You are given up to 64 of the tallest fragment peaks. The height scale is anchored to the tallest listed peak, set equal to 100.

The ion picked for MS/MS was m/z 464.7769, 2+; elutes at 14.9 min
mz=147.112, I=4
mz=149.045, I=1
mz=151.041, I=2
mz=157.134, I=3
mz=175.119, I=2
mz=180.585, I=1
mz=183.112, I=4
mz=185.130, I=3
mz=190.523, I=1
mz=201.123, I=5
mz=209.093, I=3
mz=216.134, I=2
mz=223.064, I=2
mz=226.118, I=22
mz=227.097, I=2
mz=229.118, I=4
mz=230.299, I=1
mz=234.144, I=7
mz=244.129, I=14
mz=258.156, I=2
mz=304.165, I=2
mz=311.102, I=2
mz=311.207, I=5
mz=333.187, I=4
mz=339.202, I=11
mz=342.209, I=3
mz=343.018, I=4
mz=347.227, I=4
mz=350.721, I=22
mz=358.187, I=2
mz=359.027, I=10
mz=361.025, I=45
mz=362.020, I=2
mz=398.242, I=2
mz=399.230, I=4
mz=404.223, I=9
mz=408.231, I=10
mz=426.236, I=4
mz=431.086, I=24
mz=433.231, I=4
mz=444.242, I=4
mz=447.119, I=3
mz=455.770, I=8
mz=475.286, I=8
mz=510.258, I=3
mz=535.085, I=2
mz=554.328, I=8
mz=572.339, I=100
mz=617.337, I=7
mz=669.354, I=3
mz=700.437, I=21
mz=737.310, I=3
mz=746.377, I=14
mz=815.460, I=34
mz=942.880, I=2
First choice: IDKPGALSK (0.99)
Cleavages seen: 7 of 8
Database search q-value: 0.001
Fragment matches: 147.112 y1, 234.144 y2, 347.227 y3, 475.286 y5, 572.339 y6, 700.437 y7, 350.721 y7^2, 815.460 y8, 408.231 y8^2, 229.118 b2, 216.134 y2-H2O, 554.328 y6-H2O, 342.209 y7-NH3^2, 399.230 y8-H2O^2, 339.202 b3-H2O, 201.123 a2, 455.770 precursor-H2O^2, 226.118 int(PGA), 244.129 int(DK), 426.236 int(PGALS)
Looks chimeric with: LAENVAGTR/2 at m/z 465.75, with 175.119 y1, 333.187 y3, 404.223 y4, 617.337 y6, 746.377 y7

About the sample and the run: Sample origin: Arabidopsis thaliana. Sample conditions: material: cell suspension culture; extract: GSrhino affinity purification, on-bead digest. Protease for the digest: trypsin. MS instrument: Q Exactive.